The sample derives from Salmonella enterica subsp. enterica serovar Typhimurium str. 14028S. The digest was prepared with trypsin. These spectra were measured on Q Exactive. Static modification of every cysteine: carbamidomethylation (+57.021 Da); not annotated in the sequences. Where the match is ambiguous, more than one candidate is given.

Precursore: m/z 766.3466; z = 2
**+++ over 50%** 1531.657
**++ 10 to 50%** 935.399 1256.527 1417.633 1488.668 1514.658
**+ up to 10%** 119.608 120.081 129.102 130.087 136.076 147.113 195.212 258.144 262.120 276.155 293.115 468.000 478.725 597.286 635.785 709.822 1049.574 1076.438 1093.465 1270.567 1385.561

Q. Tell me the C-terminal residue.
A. Lysine (K)

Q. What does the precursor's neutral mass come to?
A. Neutral mass = 2 × (m/z − 1.00728) = 1530.679 Da.

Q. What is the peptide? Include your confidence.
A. {"[Carbamyl]-AFAEMRADGTYEK": "strong, 85%", "something unlisted": "very weak, 15%"}

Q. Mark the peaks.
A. 147.113: y_1 +K, 276.155: y_2 +E, 597.286: y_5 +GTY, 1270.567: y_11, 635.785: y_11^2+, 1417.633: y_12 +F, 262.120: b_2 +[Carbamyl]-AF, 935.399: b_8, 1093.465: b_10 +GT, 1256.527: b_11 +Y, 1385.561: b_12 +E, 129.102: y_1-H2O, 130.087: y_1-NH3, 258.144: y_2-H2O, 1076.438: b_10-NH3, 120.081: imm F, 136.076: imm Y

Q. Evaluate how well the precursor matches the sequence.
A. The theoretical value, m/z 766.3459, yields a relative error of +0.9 ppm.

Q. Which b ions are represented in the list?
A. b2, b8, b10, b11 and b12.

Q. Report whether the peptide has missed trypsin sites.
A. Count: 1. Location: after R6.